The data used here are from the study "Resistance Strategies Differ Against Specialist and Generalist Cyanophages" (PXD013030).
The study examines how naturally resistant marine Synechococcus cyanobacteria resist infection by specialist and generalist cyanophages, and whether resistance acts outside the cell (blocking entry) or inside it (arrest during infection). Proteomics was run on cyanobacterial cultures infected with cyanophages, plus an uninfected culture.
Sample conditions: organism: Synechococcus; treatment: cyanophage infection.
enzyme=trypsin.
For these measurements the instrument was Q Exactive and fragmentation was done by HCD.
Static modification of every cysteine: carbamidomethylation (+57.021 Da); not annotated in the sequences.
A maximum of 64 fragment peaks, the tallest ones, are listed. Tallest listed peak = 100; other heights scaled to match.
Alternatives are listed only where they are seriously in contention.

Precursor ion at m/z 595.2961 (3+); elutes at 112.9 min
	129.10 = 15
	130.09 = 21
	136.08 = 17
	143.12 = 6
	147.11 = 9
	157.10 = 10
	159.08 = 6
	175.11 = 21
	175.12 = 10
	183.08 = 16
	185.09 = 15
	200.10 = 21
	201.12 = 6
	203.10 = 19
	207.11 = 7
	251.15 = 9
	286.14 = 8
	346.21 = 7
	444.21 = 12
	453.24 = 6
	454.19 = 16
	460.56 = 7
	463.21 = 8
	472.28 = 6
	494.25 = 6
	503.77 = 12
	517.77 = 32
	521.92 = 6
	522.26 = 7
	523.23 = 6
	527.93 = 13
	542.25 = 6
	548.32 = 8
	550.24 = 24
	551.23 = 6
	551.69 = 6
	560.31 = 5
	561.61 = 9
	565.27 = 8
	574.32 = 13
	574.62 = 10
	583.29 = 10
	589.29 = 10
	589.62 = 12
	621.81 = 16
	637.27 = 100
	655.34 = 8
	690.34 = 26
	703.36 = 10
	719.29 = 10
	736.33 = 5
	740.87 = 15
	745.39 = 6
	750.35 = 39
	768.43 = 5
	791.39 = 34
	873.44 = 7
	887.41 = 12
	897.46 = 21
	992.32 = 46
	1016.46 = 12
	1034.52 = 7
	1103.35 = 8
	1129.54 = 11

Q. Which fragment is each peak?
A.
175.12: y1 +R
463.21: y4 +ACG
550.24: y5 +S
637.27: y6 +S
750.35: y7 +L
887.41: y8 +H
444.21: y8++
1016.46: y9 +E
1129.54: y10 +I
565.27: y10++
621.81: y11++ +L
690.34: y12++ +H
740.87: y13++ +T
494.25: y13+++
791.39: y14++ +T
527.93: y14+++
561.61: y15+++ +T
203.10: b2 +TT
542.25: b5 +TTH
655.34: b6 +L
897.46: b8 +IE
1034.52: b9 +H
517.77: b9++
185.09: b2-H2O
286.14: b3-H2O
175.11: a2
589.29: p-H2O+++
589.62: p-NH3+++
159.08: internal-SA
201.12: internal-LS
251.15: internal-HL
453.24: internal-TTHL

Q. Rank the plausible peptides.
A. TTTTHLIEHLSSACGR (0.99)